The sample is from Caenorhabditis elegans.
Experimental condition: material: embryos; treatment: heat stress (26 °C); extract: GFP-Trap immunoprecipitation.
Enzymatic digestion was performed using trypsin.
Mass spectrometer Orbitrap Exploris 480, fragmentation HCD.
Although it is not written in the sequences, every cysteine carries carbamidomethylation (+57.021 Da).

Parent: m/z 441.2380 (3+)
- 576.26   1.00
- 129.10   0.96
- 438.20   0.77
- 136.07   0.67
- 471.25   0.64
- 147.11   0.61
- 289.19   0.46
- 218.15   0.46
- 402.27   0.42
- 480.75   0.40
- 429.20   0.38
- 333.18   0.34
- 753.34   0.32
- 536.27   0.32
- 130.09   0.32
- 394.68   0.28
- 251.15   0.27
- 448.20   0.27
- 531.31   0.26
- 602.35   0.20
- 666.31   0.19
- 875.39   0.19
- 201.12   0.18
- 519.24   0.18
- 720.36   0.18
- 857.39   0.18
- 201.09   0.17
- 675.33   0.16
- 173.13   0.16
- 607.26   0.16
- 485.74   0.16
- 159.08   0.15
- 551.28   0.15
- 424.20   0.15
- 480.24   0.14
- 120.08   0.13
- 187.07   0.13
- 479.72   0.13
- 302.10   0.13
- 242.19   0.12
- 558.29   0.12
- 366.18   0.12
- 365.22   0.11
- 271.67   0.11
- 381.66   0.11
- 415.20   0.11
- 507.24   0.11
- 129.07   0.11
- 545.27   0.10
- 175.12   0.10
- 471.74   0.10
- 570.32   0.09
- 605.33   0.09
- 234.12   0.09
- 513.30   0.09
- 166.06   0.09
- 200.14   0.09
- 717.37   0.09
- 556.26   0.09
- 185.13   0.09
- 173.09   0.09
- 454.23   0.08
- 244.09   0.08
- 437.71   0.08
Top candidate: LKAEYDAEIAAK 99%
Molecular formula: C59H96N14O20; Calculated mass: 1320.6925 Da; Share of listed intensity explained: 38%; Cleavages seen: 8 of 11; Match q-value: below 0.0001; Source protein: Threonine--tRNA ligase, cytoplasmic (tars-1, P52709); Organism: Caenorhabditis elegans; Observed mass: 1320.692 Da
Fragment matches: 129.10 y(1)-H2O; 130.09 y(1)-NH3; 136.07 imm. Y; 147.11 y(1); 200.14 y(2)-H2O; 201.12 y(2)-NH3; 218.15 y(2); 242.19 b(2); 289.19 y(3); 402.27 y(4); 429.20 DAEI internal; 513.30 y(5)-H2O; 531.31 y(5); 602.35 y(6); 605.33 b(5); 717.37 y(7); 720.36 b(6)